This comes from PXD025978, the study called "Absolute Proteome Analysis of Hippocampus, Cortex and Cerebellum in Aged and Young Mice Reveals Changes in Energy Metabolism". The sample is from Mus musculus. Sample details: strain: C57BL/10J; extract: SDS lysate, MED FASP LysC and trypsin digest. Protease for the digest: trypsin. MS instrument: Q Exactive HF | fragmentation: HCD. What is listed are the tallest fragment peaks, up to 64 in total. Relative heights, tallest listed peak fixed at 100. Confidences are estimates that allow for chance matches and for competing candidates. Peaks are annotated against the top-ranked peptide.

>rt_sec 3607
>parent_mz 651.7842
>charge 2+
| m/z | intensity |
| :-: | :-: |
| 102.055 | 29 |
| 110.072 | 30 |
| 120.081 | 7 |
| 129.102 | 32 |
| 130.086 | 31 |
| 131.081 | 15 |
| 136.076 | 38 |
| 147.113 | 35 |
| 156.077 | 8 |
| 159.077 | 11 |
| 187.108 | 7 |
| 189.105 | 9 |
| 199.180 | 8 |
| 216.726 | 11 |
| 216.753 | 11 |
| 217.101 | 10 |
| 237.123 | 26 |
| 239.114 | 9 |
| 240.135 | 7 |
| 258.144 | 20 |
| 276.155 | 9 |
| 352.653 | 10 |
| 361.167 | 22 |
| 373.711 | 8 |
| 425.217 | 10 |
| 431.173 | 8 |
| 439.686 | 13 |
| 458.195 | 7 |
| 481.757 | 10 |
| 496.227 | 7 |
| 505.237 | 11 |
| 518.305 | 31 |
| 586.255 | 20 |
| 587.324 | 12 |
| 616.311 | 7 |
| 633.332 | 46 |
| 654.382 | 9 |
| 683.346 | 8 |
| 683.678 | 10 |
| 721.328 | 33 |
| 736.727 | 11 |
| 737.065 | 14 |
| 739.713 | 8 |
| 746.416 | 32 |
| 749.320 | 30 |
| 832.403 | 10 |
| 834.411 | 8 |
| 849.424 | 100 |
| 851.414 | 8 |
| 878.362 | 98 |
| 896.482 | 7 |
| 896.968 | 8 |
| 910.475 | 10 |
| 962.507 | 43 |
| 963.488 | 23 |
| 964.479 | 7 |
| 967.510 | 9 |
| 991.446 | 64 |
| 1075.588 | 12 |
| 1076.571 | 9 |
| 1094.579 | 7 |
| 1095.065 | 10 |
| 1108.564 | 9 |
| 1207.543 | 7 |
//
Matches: no peptide assigned